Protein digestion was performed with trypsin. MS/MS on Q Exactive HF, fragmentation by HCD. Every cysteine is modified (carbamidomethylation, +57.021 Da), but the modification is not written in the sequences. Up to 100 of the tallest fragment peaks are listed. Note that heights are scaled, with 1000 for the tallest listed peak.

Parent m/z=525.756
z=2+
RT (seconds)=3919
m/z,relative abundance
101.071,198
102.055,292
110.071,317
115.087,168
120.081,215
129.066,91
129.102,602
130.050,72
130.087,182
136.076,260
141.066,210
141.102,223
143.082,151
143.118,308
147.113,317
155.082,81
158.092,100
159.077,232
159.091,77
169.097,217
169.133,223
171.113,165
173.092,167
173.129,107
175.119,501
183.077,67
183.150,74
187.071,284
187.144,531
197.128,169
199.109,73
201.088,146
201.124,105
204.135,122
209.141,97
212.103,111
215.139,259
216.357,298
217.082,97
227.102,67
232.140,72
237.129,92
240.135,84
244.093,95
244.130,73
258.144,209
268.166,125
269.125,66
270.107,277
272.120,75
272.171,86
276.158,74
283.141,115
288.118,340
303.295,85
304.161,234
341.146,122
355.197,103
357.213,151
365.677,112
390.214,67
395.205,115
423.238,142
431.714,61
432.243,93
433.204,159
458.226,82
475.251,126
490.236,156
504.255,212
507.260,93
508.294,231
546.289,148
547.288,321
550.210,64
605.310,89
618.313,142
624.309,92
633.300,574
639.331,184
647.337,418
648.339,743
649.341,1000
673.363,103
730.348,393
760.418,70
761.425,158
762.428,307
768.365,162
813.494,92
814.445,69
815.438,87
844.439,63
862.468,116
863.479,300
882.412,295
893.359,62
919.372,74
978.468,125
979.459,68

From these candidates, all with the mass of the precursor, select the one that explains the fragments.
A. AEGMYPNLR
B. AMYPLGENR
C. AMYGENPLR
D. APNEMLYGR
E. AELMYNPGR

Answer D: APNEMLYGR.

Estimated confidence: 99%
Interpreted peaks: 102.055 is immonium E | 136.076 is immonium Y | 141.102 is a2 | 158.092 is y1-NH3 | 169.097 is b2 | 175.119 is y1 | 232.140 is y2 | 283.141 is b3 | 395.205 is y3 | 433.204 is y7-NH3²⁺ | 490.236 is y8²⁺ | 508.294 is y4 | 639.331 is y5 | 768.365 is y6 | 882.412 is y7 | 979.459 is y8